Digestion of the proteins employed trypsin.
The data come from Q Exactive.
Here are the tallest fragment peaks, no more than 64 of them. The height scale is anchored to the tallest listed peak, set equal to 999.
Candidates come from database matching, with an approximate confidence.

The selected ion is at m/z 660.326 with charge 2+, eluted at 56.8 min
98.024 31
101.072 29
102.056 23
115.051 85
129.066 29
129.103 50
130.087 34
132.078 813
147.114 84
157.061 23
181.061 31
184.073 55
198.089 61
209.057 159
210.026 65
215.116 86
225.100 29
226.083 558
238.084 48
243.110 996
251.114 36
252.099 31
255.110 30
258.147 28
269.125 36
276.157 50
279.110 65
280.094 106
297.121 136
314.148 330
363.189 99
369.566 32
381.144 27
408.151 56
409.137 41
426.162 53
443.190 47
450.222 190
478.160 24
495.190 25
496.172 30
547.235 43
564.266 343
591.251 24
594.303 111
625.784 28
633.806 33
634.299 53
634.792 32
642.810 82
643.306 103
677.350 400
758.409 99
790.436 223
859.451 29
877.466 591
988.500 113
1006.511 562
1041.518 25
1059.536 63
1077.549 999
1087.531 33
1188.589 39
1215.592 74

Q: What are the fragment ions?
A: y_1 +K 147.114, y_2 +E 276.157, y_3 +S 363.189, y_4 +S 450.222, y_5 +N 564.266, y_6 +L 677.350, y_7 +L 790.436, y_8 +S 877.466, y_9 +E 1006.511, y_10 +A 1077.549, b_2 +NQ 243.110, b_3 +A 314.148, b_4 +E 443.190, b_6 +SL 643.306, y_1-H2O 129.103, y_1-NH3 130.087, y_2-H2O 258.147, y_5-NH3 547.235, y_8-H2O 859.451, y_9-H2O 988.500, y_10-H2O 1059.536, y_11-NH3 1188.589, y_11-H2O 2+ 594.303, b_2-H2O 225.100, b_2-NH3 226.083, b_3-NH3 297.121, b_4-NH3 426.162, a_2 215.116, imm Q 101.072, imm E 102.056

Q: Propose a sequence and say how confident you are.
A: NQAESLLNSSEK - very strong

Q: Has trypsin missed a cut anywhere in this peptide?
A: Zero.